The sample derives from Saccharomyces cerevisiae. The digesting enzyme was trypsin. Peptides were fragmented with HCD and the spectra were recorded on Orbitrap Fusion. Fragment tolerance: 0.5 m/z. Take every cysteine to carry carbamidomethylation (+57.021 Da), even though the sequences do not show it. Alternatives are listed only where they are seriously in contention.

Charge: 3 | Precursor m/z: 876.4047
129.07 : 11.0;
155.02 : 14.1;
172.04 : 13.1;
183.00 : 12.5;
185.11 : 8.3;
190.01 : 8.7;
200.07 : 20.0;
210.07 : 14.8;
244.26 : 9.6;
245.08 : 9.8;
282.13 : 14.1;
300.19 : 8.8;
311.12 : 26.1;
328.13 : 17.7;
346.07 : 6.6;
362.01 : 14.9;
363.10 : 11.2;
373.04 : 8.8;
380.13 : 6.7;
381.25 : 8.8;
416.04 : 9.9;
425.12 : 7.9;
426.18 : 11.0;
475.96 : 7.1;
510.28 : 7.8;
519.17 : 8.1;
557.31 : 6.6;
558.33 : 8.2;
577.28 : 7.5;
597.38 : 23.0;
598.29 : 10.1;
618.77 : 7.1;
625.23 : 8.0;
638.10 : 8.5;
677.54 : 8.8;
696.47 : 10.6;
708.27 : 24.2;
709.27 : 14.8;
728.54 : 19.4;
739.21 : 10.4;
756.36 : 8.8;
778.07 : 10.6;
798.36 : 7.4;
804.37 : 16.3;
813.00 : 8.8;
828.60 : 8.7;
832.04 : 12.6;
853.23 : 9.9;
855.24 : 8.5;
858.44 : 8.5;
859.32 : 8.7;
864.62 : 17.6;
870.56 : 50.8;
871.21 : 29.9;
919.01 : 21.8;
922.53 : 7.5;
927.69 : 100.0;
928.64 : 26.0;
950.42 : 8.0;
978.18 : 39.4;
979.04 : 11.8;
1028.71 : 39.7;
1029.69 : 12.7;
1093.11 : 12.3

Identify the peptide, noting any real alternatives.
QAQDETTPTTVTSSDDNKPTFSEK
Match probability: 0.99
Next best: nothing close

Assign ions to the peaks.
y1-H2O at 129.07, a2 at 172.04, b2-NH3 at 183.00, b2 at 200.07, a3 at 300.19, b3-NH3 at 311.12, b3 at 328.13, y3-NH3 at 346.07, b4-H2O at 425.12, b4-NH3 at 426.18, y8^2 at 475.96, y4 at 510.28, y14^3 at 519.17, y17^3 at 618.77, y6 at 708.27, y13^2 at 728.54, b7-H2O at 756.36, y14^2 at 778.07, y15^2 at 828.60, b8-H2O at 853.23, precursor-H2O^3 at 870.56, b8 at 871.21, y17^2 at 927.69, y8 at 950.42, y18^2 at 978.18, y19^2 at 1028.71, y20^2 at 1093.11

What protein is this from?
Putative flavin carrier protein 3 (FLC3, P53121), residues 650 to 673.

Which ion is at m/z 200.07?
The annotation at m/z 200.07 is b2, which stands for the first 2 residues (QA), charge 1+.